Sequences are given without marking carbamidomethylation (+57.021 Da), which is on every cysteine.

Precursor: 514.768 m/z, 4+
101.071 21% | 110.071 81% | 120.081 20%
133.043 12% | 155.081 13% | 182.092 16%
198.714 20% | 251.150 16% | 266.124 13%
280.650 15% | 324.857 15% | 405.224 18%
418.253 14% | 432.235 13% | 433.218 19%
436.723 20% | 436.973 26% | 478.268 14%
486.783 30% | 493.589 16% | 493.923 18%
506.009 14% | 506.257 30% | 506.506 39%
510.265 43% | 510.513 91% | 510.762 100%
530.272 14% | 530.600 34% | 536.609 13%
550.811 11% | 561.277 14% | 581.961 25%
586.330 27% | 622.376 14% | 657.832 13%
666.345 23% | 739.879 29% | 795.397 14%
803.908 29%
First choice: QALHQFCAQHGRPPRPR (near certain)
Elemental formula: C88H138N34O22S
Backbone bonds with an ion: 9 of 16
Protein match: Ubiquitin-like modifier-activating enzyme 1 (UBA1, P22314)
Protein positions: 334-350
Organism: Homo sapiens
Observed mass: 2055.043 Da
Stretches of unproven order: Q1-L3, G11-R12, P13-R17
Fragment annotation:
- a1, 101.071
- immonium H, 110.071
- immonium F, 120.081
- immonium C(cam), 133.043
- b2-18, 182.092
- internal LH, 251.150
- internal HQ, 266.124
- b5-18^2, 280.650
- y8^3, 324.857
- y7^2, 418.253
- b4-18, 432.235
- b4-17, 433.218
- y14^4, 436.723
- y14^4 M+1, 436.973
- y8-17^2, 478.268
- y8^2, 486.783
- y12^3, 493.589
- y12^3 M+1, 493.923
- precursor-18^4, 510.265
- precursor-17^4, 510.513
- precursor-17^4 M+1, 510.762
- y9^2, 550.811
- b5-17, 561.277
- y14^3, 581.961
- y10^2, 586.330
- y5, 622.376
- y11-17^2, 657.832
- y11^2, 666.345
- y12^2, 739.879
- y13-17^2, 795.397
- y13^2, 803.908

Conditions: The analysed material came from Homo sapiens. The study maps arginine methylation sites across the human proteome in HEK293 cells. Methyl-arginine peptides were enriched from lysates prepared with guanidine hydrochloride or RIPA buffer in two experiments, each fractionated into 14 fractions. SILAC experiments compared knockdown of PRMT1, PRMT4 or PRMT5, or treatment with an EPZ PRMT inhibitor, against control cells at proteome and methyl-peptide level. The sample: strain: HEK293; material: cells; method: SILAC labelling; fraction: 13. Precursor fragmentation: HCD.